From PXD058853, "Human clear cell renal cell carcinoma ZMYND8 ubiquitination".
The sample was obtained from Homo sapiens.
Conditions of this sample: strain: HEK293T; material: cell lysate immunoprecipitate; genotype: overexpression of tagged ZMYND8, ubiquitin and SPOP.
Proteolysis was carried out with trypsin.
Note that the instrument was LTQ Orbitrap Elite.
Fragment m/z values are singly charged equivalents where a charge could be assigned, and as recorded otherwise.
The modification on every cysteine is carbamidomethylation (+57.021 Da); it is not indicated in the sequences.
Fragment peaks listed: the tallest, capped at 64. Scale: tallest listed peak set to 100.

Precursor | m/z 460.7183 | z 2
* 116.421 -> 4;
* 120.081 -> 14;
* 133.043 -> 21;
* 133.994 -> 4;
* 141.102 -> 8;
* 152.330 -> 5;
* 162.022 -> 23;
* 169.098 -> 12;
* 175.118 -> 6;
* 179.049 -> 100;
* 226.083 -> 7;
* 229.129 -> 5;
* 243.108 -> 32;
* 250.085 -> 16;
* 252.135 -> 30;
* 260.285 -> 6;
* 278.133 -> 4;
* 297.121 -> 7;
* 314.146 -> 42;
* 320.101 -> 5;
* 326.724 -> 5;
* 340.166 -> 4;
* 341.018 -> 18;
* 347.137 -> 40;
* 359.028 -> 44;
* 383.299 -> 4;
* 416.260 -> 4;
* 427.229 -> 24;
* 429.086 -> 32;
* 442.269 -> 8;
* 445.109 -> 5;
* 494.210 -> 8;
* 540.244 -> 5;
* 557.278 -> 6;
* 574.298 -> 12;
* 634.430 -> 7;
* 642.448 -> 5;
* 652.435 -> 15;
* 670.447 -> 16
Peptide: NQALFPAC (99%)
Chemical formula: C40H61N11O12S; Bond coverage: 6 of 7; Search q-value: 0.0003
Labelled peaks:
  179.049 y1
  250.085 y2
  347.137 y3
  494.210 y4
  243.108 b2
  314.146 b3
  427.229 b4
  574.298 b5
  226.083 b2-NH3
  297.121 b3-NH3
  141.102 internal PA-CO
  169.098 internal PA
  120.081 F immonium
  133.043 C(cam) immonium